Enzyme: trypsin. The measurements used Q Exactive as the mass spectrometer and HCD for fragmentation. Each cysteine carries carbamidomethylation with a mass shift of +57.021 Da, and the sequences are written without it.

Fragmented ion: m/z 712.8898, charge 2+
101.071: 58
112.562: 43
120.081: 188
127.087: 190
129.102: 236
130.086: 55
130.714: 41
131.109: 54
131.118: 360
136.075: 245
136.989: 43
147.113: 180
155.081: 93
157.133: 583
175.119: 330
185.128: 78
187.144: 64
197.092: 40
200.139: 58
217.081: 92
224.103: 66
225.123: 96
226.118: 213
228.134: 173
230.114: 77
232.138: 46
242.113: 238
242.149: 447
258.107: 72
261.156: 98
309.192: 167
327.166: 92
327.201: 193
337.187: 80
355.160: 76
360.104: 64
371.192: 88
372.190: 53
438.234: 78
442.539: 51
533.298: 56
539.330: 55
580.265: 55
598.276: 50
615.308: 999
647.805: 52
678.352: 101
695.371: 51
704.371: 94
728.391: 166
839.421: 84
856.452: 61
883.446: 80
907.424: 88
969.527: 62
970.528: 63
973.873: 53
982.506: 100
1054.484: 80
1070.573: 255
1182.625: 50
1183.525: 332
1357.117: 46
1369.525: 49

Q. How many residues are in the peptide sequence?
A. 13 residues long.

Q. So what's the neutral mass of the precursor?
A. 1423.765 Da [(m/z − 1.00728) × 2].

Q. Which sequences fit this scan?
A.
1) GPSLTIQIPQENK, 99%

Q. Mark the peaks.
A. 101.071 -> Q immonium, 127.087 -> a2, 129.102 -> y1-H2O, 130.086 -> y1-NH3, 147.113 -> y1, 155.081 -> b2, 224.103 -> b3-H2O, 242.113 -> b3, 261.156 -> y2, 337.187 -> b4-H2O, 355.160 -> int(PQE), 372.190 -> y3-H2O, 438.234 -> b5-H2O, 598.276 -> y5-NH3, 615.308 -> y5, 704.371 -> parent-NH3 2+, 728.391 -> y6, 839.421 -> y7-NH3, 856.452 -> y7, 969.527 -> y8, 970.528 -> y8 13C, 1070.573 -> y9
Another precursor seems to contribute: LQEFNDNFIER/2 at m/z 712.84, with 175.119 -> y1, 242.149 -> b2, 371.192 -> b3, 678.352 -> y5, 907.424 -> y7, 1054.484 -> y8